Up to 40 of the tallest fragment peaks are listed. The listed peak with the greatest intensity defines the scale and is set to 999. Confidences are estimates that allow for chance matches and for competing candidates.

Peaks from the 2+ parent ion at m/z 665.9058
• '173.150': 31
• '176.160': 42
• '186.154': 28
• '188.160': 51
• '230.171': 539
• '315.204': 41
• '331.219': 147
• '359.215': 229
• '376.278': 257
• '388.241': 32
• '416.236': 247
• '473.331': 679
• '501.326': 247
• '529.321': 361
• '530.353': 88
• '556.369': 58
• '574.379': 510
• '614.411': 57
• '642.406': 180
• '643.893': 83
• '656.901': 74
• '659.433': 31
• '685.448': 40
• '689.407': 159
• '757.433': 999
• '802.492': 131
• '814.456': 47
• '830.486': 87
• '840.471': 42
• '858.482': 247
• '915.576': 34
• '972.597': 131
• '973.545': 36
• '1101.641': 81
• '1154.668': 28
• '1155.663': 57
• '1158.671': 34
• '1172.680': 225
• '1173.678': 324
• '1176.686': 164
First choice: (tmt)-EGLLDTPK(tmt) 0.99
PTMs: a TMT 6/10/11-plex tag on the N-terminus and a TMT 6/10/11-plex tag on K8; Formula: C54[13C]8H105N11[15N]2O18; Calculated monoisotopic mass: 1329.7910 Da; Mass error: +4.6 ppm; Cleavages seen: 7 of 7; Protein: GTP cyclohydrolase 1 (folE, B8FYT0); Residues: 24-31; Organism: Desulfitobacterium hafniense; Residues the ladder does not order: none
What each peak is: tag ion = 230.17; a1 = 331.22; b1 = 359.22; y1 = 376.28; a2 = 388.24; b2 = 416.24; y2 = 473.33; a3 = 501.33; b3 = 529.32; y3-H2O = 556.37; y3 = 574.38; a4 = 614.41; b4 = 642.41; p-H2O²⁺ = 656.90; y4 = 689.41; b5 = 757.43; y5 = 802.49; a6 = 830.49; b6-H2O = 840.47; b6 = 858.48; y6 = 915.58; y7 = 972.60

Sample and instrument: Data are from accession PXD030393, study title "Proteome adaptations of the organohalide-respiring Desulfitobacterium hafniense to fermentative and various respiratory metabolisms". Organism(s): Desulfitobacterium hafniense DCB-2. Recorded for this sample: strain: DCB-2; material: cells; extract: OFF-Gel peptide fraction; fraction: 01. Digestion was done with trypsin. Measured on Orbitrap Fusion Lumos (HCD).